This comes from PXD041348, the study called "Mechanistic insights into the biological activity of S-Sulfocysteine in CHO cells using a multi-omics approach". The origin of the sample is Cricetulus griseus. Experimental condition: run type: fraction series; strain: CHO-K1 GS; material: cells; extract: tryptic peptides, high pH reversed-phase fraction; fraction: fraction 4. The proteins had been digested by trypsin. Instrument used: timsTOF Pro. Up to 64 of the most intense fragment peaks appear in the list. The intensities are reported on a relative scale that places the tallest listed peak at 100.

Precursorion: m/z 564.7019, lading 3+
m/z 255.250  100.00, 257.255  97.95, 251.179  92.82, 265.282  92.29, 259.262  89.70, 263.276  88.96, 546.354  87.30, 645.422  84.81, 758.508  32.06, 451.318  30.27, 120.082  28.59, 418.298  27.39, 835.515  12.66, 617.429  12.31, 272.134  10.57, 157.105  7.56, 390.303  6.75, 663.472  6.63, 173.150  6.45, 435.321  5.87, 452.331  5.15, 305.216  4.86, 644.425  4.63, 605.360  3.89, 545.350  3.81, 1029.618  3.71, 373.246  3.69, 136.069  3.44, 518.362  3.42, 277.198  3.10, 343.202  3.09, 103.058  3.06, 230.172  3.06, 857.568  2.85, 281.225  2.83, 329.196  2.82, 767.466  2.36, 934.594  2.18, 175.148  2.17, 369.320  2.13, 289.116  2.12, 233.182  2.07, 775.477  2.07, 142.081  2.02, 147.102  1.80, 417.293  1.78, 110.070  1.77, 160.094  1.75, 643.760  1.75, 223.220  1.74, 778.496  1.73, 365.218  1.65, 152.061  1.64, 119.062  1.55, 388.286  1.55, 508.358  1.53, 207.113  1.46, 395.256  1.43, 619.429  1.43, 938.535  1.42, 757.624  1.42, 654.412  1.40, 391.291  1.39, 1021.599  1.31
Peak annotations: 390.303 -> a1, 418.298 -> b1, 451.318 -> y1, 518.362 -> a2, 546.354 -> b2, 617.429 -> a3, 645.422 -> b3, 663.472 -> y3, 758.508 -> b4, 778.496 -> y4, 835.515 -> y5, 857.568 -> b5, 934.594 -> y6, 1029.618 -> b7
Assignment: (+304.21)-LQVLVGDVLK(+304.21) (99%)
Mods: a TMTpro tag on the N-terminus and a TMTpro tag on K10 | Formula: C66[13C]14H140N14[15N]4O20 | Calculated monoisotopic mass: 1691.0842 Da | Precursor error: -0.2 ppm | Bond coverage: 8 of 9 | Protein match: rRNA adenine N(6)-methyltransferase (Dimt1, G3GV26) | Location: 107-116 | Taxon: Cricetulus griseus | Observed mass: 1691.084 Da